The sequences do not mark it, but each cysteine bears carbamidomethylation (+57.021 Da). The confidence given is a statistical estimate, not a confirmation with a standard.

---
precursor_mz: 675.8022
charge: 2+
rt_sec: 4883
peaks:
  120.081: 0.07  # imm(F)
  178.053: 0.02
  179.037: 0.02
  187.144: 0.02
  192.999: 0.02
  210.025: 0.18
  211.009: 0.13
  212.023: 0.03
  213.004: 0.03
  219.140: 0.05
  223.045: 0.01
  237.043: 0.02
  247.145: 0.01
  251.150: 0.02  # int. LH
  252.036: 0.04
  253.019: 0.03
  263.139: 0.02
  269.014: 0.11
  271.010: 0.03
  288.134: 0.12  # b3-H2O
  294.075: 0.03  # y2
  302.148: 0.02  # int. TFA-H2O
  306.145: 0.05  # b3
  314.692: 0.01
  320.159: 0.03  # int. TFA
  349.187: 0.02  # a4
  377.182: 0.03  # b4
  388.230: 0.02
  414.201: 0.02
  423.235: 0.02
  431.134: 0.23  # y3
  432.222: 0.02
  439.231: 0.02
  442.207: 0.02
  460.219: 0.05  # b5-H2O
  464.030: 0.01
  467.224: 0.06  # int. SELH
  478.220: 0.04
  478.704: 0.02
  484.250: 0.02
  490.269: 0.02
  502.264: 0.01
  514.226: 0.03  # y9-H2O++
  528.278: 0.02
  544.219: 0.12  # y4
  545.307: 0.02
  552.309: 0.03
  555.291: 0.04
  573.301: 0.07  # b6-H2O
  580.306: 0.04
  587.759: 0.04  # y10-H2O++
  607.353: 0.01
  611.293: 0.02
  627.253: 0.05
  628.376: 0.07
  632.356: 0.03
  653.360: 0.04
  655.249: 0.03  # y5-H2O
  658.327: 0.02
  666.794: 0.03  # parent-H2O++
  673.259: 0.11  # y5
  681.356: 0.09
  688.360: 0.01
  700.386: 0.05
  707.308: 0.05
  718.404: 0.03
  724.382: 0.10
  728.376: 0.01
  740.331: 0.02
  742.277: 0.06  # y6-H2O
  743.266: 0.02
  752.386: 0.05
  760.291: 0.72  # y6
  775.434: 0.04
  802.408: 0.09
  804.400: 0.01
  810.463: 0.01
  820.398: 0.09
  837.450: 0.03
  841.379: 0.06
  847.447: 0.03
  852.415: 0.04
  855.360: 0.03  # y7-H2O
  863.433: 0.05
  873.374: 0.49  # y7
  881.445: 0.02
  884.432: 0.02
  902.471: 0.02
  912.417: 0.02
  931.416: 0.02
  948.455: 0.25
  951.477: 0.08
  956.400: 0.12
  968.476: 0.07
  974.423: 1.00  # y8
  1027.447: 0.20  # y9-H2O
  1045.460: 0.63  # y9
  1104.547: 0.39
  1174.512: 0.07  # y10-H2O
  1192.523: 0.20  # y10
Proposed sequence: GTFATLSELHCD (confident)
Elemental formula: C57H87N15O21S; Calculated mass: 1349.5922 Da; Error: -1.7 ppm; Share of listed intensity explained: 58%; Cleavages seen: 9 of 11; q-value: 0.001; Species: Homo sapiens; Peptide ends: one end was not made by the enzyme; Order taken from the database: G1-T2, C11-D12

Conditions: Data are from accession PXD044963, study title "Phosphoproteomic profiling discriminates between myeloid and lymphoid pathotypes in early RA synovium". Material from Homo sapiens was analysed. Frozen synovial tissue homogenised in 8 M urea with phosphatase inhibitors; 25 µg protein reduced, alkylated, trypsin digested; TiO2 phosphopeptide enrichment for phospho fraction; nanoLC (120 min gradient) on Q Exactive Plus, DDA top15, label-free. Proteolytic enzyme: trypsin.